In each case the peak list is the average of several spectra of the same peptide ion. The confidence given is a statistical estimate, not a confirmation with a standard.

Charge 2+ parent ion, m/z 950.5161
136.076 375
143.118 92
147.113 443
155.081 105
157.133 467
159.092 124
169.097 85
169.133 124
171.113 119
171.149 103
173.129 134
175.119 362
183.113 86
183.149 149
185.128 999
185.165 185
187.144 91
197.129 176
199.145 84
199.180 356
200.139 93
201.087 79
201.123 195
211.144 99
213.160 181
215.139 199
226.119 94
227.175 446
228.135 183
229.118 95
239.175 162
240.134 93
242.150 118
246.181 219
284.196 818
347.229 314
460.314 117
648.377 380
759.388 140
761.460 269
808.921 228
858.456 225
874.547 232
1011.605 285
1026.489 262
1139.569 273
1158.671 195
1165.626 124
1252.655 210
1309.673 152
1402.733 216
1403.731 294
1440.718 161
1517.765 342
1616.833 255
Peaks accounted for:
ion	m/z
IG-CO internal	143.118
y(1)	147.113
a(2)	157.133
IG internal	171.113
VV-CO internal	171.149
TV-CO internal	173.129
TV-H2O internal	183.113
b(2)	185.128
LV-CO internal	185.165
IT-CO internal	187.144
IT-H2O internal	197.129
VV internal	199.145
LI-CO internal	199.180
TV internal	201.123
LV internal	213.160
IT internal	215.139
LI internal	227.175
y(2)	246.181
b(3)	284.196
y(3)	347.229
y(4)	460.314
y(6)	648.377
y(13)++	759.388
y(7)	761.460
y(14)++	808.921
y(15)++	858.456
y(8)	874.547
y(9)	1011.605
b(9)	1026.489
b(10)	1139.569
y(10)	1158.671
b(11)	1252.655
b(12)	1309.673
y(12)	1402.733
y(12) isotope	1403.731
b(13)	1440.718
y(13)	1517.765
y(14)	1616.833
Matches:
* ALVVDDEFHLIGMITVK (firm, 99%)
Modified residues: none
Elemental formula: C87H142N20O25S
Matched intensity: 80%
Protein's organism: Escherichia coli
Stretches of unproven order: A1-L2, D6-E7

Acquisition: The sample is from Escherichia coli. Fragmentation by HCD.